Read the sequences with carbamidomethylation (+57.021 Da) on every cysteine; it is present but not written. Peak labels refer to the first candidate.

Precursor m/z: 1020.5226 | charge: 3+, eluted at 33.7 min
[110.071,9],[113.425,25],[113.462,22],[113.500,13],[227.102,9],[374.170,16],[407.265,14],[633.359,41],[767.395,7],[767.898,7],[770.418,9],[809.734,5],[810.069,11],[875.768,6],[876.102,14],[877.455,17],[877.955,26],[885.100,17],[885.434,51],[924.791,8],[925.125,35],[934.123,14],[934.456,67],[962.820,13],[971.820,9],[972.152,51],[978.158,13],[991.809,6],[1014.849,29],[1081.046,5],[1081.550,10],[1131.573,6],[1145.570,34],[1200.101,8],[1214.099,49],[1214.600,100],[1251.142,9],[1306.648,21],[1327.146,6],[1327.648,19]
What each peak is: 407.265 y3 +FLK | 633.359 y5 +PE | 770.418 y6 +H | 877.455 y15(2+) | 1306.648 b14 | 767.395 b16(2+) +AR | 1081.046 b22(2+) | 1145.570 b23(2+) +E | 1214.099 b24(2+) +H | 1327.146 b26(2+) +PE | 1014.849 prec-NH3(3+) | 374.170 internal PEF | 110.071 imm. H | 767.898 b16(2+)+i | 877.955 y15(2+)+i | 1081.550 b22(2+)+i | 1214.600 b24(2+)+i | 1327.648 b26(2+)+i
Peptide call: GASQAGAPQGRVPEARPNSMVVEHPEFLK (0.60)
Precursor neutral mass: 3058.546 Da

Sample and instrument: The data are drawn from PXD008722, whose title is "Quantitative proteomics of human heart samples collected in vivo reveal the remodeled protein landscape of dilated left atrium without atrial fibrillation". The sample is from Homo sapiens. Sample conditions: material: right atrium biopsy; clinical group: mitral valve regurgitation; fraction: 5. Proteolytic enzyme: trypsin. For these measurements the instrument was Q Exactive and fragmentation was done by HCD.